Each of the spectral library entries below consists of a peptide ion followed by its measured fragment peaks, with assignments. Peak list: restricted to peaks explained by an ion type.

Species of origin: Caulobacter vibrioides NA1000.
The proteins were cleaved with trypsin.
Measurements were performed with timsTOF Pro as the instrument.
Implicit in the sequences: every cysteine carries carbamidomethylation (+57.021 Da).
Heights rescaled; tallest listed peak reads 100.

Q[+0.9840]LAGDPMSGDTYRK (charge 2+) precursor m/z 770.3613
243.132: 4 <b2+>
314.167: 1 <b3+>
468.211: 7 <b5-H2O+>
486.223: 7 <b5+>
585.268: 1 <y10++>
613.785: 3 <y11++>
640.286: 1 <y12-H2O++>
722.344: 4 <y6-NH3+>
761.846: 2 <parent-NH3++>
801.348: 2 <b8+>
826.400: 7 <y7+>
957.455: 1 <y8+>
973.389: 3 <b10+>
1054.498: 41 <y9+>
1169.515: 1 <y10+>
1297.587: 12 <y12+>
1539.718: 100 <parent+>
ID confidence: high

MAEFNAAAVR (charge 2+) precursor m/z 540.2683
332.126: 19 <b3+>
333.154: 3 <int(FNA)>
345.226: 19 <y3+>
416.263: 31 <y4+>
430.227: 3 <y8-H2O++>
462.201: 2 <int(AEFN)>
466.244: 4 <y9-NH3++>
487.300: 49 <y5+>
531.751: 5 <parent-NH3++>
576.209: 4 <b5-NH3+>
584.312: 6 <y6-NH3+>
601.340: 100 <y6+>
647.255: 3 <b6-NH3+>
664.277: 12 <b6+>
748.412: 68 <y7+>
877.458: 70 <y8+>
948.487: 44 <y9+>
ID confidence: very high